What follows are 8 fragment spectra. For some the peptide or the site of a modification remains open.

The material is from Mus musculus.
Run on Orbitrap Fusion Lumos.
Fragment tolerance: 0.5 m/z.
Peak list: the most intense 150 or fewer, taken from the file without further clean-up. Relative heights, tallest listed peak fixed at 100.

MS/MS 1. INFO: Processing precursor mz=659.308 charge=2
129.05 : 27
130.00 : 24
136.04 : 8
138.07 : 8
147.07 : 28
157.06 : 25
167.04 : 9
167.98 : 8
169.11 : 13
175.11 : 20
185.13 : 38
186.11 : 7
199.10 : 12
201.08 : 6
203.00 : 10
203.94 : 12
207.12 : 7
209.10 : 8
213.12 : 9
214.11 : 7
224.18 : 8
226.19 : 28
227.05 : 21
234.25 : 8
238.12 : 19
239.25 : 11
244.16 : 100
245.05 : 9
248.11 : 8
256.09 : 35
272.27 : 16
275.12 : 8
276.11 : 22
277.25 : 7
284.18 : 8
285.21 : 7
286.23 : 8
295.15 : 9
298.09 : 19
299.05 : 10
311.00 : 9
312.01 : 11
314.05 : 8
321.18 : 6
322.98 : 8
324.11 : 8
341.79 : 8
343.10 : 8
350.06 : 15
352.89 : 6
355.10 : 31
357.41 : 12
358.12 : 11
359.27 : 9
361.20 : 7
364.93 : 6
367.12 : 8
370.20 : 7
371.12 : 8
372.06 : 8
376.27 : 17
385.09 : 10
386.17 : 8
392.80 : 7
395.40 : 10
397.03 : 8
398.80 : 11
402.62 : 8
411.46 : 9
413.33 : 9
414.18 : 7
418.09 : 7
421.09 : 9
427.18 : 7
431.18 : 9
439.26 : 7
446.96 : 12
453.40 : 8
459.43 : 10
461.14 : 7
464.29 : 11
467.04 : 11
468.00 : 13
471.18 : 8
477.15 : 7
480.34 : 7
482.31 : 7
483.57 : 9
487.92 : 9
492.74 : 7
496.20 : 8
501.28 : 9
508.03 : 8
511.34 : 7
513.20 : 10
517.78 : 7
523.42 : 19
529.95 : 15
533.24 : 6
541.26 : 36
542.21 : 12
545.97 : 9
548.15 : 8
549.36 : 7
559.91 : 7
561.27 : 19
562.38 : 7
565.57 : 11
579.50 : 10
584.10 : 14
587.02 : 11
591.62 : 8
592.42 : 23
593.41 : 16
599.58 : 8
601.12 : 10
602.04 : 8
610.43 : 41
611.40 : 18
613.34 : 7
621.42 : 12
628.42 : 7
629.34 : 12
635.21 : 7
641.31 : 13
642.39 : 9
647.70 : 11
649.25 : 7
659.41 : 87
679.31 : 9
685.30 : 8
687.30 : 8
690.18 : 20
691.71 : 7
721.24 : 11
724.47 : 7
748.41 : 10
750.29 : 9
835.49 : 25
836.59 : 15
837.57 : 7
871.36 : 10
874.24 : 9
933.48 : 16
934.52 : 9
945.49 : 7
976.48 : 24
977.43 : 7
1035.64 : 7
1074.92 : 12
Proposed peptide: SPAEPKS[Phospho]PAEPK
Estimated confidence: 0.99
Also possible: none found
PTMs: phosphorylation on S7
Chemical formula: C54H89N14O22P
Share of listed intensity explained: 29%
Ion assignments:
129.05  y1-H2O
147.07  y1
157.06  a2
167.04  b2-H2O
185.13  b2
238.12  b3-H2O
244.16  y2
256.09  b3
355.10  y6++
367.12  b4-H2O
385.09  b4
427.18  y4-NH3
482.31  b5
541.26  y5
542.21  y5 M+1
610.43  precursor-H3PO4++
679.31  b7-H3PO4
835.49  y8-H3PO4
836.59  y8-H3PO4 M+1
933.48  y8
934.52  y8 M+1
945.49  b9
976.48  b10-H3PO4
977.43  b10-H3PO4 M+1
1035.64  y10-H3PO4

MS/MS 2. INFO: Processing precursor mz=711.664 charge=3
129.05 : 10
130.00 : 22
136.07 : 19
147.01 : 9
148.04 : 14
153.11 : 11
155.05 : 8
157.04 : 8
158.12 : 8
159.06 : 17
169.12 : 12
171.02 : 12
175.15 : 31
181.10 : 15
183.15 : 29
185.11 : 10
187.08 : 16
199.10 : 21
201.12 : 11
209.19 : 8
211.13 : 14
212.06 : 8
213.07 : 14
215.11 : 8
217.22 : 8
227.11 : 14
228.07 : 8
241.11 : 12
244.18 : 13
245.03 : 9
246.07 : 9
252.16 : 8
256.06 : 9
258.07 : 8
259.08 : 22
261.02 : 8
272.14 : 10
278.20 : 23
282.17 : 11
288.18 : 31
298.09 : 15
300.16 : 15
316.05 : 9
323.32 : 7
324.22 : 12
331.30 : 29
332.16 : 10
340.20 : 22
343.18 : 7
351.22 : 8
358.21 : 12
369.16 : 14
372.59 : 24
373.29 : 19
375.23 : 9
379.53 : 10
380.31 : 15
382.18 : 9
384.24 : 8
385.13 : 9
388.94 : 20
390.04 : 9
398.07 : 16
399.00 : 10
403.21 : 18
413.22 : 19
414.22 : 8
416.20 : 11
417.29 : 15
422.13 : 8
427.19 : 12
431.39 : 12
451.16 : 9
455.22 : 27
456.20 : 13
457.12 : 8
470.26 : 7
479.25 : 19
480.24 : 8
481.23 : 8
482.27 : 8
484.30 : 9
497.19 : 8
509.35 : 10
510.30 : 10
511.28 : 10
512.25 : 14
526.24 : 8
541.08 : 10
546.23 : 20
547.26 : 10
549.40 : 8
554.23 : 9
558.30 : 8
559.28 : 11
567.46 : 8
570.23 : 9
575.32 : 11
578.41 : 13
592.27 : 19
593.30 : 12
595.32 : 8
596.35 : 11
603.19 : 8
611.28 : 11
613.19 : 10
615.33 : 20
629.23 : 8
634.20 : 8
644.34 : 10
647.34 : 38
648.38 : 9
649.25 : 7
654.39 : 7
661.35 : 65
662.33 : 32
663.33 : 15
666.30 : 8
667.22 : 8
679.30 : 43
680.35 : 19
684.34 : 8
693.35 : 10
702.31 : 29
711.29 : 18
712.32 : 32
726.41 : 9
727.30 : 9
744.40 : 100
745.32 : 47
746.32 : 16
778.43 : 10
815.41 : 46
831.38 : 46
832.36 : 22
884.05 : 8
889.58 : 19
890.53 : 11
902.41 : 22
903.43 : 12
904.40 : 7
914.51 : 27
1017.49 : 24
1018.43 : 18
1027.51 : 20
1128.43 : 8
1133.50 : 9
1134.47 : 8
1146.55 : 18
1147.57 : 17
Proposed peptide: TPPSNLS[Phospho]PIEDASPTEELR
Estimated confidence: 0.45
Also possible: T[Phospho]PPSNLSPIEDASPTEELR (prob. 0.35); TPPS[Phospho]NLSPIEDASPTEELR (prob. 0.15)
Ion assignments (best match):
175.15  y1
181.10  b2-H2O
199.10  b2
209.19  y3++
278.20  b3-H2O
288.18  y2
417.29  y3
479.25  b5-H2O
497.19  b5
509.35  y9++
546.23  y4
567.46  b11-H3PO4++
592.27  b6-H2O
629.23  y5-H2O
647.34  y5
648.38  y5 M+1
726.41  y6-H2O
744.40  y6
745.32  y6 M+1
831.38  y7
832.36  y7 M+1
902.41  y8
903.43  y8 M+1
1017.49  y9
1018.43  y9 M+1
1133.50  b11-H3PO4
1134.47  b11-H3PO4 M+1
1146.55  y10

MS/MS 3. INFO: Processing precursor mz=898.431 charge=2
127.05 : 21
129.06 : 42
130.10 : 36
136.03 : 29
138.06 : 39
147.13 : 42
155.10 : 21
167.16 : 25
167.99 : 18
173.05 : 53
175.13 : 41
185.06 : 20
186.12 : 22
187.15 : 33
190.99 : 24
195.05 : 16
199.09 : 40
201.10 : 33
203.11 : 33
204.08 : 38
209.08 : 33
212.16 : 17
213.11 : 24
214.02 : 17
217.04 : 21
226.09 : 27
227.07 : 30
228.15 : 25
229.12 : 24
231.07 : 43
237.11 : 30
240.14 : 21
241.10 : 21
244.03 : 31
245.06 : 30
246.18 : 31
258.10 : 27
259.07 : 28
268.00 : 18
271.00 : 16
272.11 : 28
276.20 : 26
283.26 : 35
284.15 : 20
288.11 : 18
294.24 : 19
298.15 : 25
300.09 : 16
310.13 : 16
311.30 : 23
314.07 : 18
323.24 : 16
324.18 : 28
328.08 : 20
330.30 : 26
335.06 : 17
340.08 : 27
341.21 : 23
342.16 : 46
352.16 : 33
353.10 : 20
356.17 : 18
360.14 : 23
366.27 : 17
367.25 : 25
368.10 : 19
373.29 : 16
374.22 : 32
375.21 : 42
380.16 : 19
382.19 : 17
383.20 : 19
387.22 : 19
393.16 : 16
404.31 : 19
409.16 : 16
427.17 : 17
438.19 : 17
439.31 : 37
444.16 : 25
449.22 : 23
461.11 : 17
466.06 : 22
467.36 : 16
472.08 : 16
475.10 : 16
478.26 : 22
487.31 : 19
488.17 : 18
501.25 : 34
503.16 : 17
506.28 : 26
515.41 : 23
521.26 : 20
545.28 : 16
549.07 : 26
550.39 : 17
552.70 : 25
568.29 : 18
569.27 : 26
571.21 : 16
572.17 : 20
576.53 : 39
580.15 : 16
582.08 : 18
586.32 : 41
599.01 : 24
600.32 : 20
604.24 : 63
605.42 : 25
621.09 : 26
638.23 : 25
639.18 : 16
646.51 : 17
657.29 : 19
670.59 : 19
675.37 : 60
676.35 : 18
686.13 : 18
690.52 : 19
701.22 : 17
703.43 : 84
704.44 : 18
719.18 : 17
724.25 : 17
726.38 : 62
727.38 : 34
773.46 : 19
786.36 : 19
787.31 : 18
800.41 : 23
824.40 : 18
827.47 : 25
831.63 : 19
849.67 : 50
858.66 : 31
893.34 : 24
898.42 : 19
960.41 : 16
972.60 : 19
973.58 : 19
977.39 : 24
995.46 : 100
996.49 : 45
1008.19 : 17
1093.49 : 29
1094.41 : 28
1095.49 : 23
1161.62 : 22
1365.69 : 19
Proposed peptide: GPGVGVHVPATPQGS[Phospho]PMK
Estimated confidence: 0.98
Also possible: none found
PTMs: phosphorylation on S15
Chemical formula: C75H123N22O25PS
Share of listed intensity explained: 26%
Ion assignments:
127.05  a2
129.06  y1-H2O
147.13  y1
155.10  b2
212.16  b3
311.30  b4
375.21  y3
439.31  a6
444.16  y4-H3PO4
449.22  b6-H2O
467.36  b6
501.25  y5-H3PO4
586.32  b7-H2O
604.24  b7
605.42  b7 M+1
675.37  a8
703.43  b8
704.44  b8 M+1
726.38  y7-H3PO4
800.41  b9
824.40  y7
827.47  y8-H3PO4
849.67  precursor-H3PO4++
972.60  b11
995.46  y10-H3PO4
996.49  y9
1093.49  y10

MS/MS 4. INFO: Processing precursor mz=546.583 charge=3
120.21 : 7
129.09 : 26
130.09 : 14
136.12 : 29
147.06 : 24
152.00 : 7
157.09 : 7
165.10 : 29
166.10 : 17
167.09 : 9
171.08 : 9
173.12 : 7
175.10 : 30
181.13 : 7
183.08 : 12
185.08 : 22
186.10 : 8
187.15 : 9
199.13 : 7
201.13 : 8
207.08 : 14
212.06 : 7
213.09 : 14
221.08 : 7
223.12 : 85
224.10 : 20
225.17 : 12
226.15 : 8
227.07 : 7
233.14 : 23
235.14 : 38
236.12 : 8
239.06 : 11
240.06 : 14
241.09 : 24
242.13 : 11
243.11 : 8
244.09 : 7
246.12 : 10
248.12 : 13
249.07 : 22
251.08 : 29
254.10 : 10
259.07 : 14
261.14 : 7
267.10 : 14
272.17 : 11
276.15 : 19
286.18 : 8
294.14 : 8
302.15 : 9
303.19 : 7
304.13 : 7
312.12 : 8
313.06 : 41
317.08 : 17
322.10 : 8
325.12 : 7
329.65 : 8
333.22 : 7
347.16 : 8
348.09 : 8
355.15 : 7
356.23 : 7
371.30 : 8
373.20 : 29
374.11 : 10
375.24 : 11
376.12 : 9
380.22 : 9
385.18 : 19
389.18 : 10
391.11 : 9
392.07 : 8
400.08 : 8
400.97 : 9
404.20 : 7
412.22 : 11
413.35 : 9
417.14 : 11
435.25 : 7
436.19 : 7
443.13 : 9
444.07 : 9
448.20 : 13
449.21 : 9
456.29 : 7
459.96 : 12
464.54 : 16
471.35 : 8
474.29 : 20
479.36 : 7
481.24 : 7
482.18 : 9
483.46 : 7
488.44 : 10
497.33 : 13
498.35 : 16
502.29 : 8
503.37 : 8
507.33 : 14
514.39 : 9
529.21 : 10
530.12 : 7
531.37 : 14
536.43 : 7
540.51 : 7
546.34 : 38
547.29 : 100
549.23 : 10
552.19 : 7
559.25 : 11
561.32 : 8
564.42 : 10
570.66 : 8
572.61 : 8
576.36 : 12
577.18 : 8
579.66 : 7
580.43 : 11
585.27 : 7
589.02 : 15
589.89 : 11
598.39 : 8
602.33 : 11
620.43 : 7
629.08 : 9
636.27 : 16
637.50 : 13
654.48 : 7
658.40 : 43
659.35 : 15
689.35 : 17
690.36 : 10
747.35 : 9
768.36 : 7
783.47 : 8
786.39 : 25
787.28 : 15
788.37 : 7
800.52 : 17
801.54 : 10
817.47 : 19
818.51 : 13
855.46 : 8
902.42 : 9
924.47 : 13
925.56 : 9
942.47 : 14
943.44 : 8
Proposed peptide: SYIPHSS[Phospho]PSQTPTR
Estimated confidence: 0.75
Also possible: SYIPHS[Phospho]SPSQTPTR (prob. 0.15)
Ion assignments (best match):
136.12  immonium Y
175.10  y1
223.12  a2
251.08  b2
276.15  y2
373.20  y3
374.11  y3 M+1
474.29  y4
602.33  y5
689.35  y6
786.39  y7
787.28  y7 M+1

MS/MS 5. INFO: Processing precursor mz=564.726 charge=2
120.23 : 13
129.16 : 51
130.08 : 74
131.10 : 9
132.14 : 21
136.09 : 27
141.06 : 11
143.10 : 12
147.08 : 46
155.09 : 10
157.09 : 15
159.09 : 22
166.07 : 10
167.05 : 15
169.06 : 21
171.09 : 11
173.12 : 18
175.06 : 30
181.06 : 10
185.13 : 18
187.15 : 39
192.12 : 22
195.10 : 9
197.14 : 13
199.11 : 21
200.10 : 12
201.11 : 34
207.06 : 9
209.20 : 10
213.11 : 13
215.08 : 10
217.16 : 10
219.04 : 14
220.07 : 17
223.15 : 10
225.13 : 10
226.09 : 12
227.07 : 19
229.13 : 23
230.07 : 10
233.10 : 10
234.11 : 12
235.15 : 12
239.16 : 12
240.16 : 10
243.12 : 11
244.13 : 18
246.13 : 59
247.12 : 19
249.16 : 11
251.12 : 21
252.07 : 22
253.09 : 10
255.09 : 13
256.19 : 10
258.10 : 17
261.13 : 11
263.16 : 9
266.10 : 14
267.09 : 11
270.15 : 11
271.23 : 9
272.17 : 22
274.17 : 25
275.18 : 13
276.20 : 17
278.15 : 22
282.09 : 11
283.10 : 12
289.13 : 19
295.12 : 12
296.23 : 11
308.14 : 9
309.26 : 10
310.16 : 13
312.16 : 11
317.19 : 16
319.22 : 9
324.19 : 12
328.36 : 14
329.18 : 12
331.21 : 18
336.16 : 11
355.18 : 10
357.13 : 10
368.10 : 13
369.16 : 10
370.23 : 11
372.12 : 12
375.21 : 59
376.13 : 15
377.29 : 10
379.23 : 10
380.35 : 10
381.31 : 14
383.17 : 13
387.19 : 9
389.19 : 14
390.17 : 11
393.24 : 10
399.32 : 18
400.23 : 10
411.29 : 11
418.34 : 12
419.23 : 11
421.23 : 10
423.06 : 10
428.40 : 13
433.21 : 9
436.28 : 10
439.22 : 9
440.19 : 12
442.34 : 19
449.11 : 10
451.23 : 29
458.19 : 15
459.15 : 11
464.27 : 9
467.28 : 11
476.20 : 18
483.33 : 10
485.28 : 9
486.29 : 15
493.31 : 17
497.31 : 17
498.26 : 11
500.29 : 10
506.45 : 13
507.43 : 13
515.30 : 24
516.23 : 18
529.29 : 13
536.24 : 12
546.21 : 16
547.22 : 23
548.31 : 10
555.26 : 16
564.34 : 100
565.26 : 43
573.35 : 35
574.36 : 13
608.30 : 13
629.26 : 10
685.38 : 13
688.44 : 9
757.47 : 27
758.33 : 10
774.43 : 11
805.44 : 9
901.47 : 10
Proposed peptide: SWS[Phospho]DPTPMK
Estimated confidence: 0.85
Also possible: SWSDPT[Phospho]PMK (prob. 0.10)
PTMs: phosphorylation on S3
Chemical formula: C46H70N11O18PS
Share of listed intensity explained: 19%
Ion assignments (best match):
129.16  y1-H2O
147.08  y1
159.09  immonium W
246.13  a2
274.17  b2
278.15  y2
375.21  y3
376.13  y3 M+1
458.19  b4-H3PO4
476.20  y4
515.30  precursor-H3PO4++
555.26  b5-H3PO4 or y5-H2O
573.35  y5
574.36  y5 M+1
688.44  y6
757.47  y7-H3PO4
758.33  y7-H3PO4 M+1

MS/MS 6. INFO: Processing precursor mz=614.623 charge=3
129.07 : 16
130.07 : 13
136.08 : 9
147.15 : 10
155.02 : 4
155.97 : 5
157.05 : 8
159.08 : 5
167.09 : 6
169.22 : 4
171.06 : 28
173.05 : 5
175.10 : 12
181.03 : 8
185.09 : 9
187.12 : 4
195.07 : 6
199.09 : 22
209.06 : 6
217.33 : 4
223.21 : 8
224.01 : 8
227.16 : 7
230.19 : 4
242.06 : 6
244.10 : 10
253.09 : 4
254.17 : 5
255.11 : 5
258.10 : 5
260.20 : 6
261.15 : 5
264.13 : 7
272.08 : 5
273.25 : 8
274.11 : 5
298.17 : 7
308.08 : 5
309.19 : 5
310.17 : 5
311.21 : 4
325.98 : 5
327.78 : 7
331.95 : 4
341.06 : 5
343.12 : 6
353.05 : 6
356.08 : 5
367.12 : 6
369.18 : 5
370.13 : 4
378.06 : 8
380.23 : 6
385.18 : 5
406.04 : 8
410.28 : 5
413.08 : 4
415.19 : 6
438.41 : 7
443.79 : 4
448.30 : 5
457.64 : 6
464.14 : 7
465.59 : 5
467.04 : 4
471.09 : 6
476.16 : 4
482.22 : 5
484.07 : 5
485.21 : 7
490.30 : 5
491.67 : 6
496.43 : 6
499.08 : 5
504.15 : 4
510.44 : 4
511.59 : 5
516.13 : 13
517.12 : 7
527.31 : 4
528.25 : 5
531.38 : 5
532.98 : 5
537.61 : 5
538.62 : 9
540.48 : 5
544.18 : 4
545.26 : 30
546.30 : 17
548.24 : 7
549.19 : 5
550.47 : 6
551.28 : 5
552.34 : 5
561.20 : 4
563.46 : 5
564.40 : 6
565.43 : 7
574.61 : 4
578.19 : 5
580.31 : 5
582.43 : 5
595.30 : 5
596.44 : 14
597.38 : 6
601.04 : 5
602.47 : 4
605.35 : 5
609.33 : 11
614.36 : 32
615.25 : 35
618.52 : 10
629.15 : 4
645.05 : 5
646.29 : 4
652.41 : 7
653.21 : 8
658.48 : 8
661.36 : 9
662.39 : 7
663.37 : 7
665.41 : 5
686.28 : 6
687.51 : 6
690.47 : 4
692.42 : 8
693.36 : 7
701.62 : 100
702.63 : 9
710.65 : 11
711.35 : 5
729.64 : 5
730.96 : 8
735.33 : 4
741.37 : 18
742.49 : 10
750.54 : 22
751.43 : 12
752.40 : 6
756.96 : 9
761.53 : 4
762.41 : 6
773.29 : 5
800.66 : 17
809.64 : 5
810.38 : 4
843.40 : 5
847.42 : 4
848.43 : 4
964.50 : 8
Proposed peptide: GSPTPSPRPGS[Phospho]PVPGSER
Estimated confidence: 0.65
Also possible: GSPTPS[Phospho]PRPGSPVPGSER (prob. 0.30)
Ion assignments (best match):
175.10  y1
224.01  b3-H2O
242.06  b3
273.25  y5++
343.12  b4
448.30  y4
545.26  y5
701.62  y13++ or y14-H3PO4++
741.37  y7
742.49  y7 M+1
750.54  y14++
800.66  y16-H3PO4++ or y15++
810.38  y8-H3PO4

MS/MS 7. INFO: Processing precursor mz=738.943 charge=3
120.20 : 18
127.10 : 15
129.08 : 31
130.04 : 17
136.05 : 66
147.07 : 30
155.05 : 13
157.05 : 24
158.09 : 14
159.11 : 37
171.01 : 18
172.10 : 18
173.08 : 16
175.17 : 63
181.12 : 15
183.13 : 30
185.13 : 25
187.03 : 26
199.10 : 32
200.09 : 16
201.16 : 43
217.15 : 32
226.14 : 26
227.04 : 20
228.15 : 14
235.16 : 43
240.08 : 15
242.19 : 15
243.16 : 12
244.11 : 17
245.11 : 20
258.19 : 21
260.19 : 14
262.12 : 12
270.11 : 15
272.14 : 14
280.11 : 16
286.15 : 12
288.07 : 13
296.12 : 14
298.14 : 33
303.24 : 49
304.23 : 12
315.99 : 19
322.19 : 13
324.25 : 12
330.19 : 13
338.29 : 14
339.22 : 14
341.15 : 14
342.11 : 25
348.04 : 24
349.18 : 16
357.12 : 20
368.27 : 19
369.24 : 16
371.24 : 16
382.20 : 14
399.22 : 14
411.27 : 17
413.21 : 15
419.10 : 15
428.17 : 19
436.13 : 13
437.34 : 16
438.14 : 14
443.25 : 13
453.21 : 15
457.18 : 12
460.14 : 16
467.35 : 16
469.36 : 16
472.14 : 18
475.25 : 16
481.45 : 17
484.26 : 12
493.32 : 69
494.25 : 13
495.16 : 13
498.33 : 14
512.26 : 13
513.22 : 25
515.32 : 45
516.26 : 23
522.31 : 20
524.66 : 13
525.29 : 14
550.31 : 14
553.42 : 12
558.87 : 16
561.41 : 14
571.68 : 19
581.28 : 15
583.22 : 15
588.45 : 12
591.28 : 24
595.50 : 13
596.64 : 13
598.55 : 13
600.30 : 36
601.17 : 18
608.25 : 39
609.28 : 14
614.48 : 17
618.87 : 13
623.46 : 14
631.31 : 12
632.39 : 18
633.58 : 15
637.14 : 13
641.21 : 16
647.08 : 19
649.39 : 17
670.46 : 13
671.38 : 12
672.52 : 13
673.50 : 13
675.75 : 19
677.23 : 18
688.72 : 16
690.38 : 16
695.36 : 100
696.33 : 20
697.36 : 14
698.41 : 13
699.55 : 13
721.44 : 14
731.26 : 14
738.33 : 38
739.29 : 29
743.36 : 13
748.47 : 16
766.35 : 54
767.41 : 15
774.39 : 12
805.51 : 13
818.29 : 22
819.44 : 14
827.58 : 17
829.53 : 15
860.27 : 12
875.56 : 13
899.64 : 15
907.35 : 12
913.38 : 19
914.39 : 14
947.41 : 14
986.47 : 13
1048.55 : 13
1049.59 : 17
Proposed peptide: ESVAS[Phospho]MGADSGDDFASDGSSSR
Estimated confidence: 0.70
Also possible: ESVASMGADS[Phospho]GDDFASDGSSSR (prob. 0.25); ES[Phospho]VASMGADSGDDFASDGSSSR (prob. 0.05)
Ion assignments (best match):
120.20  immonium F
175.17  y1
199.10  b2-H2O
217.15  b2
262.12  y2
493.32  y5
494.25  y5 M+1
608.25  y6
609.28  y6 M+1
695.36  y7
696.33  y7 M+1
766.35  y8
767.41  y8 M+1
913.38  y9
914.39  y9 M+1

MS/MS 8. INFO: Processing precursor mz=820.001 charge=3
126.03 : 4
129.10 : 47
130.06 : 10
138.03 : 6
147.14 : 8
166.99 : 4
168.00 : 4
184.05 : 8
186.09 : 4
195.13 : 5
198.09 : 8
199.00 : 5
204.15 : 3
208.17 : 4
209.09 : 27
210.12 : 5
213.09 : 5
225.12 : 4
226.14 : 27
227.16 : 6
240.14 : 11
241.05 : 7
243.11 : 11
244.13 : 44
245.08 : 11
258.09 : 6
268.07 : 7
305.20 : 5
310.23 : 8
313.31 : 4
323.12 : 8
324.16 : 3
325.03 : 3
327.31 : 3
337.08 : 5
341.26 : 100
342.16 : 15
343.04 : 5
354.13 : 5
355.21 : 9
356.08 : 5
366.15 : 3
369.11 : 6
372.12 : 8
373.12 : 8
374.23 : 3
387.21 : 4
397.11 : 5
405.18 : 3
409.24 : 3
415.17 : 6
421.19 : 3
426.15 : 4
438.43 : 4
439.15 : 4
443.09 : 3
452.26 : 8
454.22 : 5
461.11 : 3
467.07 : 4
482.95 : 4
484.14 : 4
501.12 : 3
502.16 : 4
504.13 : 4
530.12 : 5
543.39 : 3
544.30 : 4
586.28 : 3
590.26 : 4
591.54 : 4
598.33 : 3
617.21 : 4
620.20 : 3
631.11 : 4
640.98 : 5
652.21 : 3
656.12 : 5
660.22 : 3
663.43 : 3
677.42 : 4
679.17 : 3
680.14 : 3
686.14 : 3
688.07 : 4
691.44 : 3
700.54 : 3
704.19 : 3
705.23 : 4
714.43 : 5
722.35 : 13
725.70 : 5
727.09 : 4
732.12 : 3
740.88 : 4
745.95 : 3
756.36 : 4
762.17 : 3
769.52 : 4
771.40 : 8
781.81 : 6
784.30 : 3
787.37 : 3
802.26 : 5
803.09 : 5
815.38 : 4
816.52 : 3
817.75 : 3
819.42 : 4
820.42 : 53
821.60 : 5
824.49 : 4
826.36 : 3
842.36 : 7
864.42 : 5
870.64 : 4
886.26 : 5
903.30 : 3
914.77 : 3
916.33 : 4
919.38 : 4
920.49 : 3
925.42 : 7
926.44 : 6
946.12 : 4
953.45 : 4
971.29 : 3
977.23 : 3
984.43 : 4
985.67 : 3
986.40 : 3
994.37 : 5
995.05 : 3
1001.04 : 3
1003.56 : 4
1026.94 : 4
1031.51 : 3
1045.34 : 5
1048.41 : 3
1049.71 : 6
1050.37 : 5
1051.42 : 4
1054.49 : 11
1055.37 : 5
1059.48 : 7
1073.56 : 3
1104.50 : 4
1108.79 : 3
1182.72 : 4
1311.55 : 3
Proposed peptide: NKEESSEDEEKES[Phospho]EEEQPPK isolated at M+1
Estimated confidence: 0.99
Also possible: none found
PTMs: phosphorylation on S13
Chemical formula: C95H150N25O49P
Share of listed intensity explained: 32%
Ion assignments:
129.10  y1-H2O
147.14  y1
225.12  b2-H2O
226.14  b2-NH3 or y2-H2O
243.11  b2
244.13  y2
341.26  y3
355.21  b3-NH3 or y6-H2O++
372.12  b3
452.26  y4-NH3
501.12  b4
598.33  y5
919.38  b8
920.49  b8 M+1
925.42  y8-H3PO4
1048.41  b9
1054.49  y9-H3PO4
1055.37  y9-H3PO4 M+1
1311.55  y11-H3PO4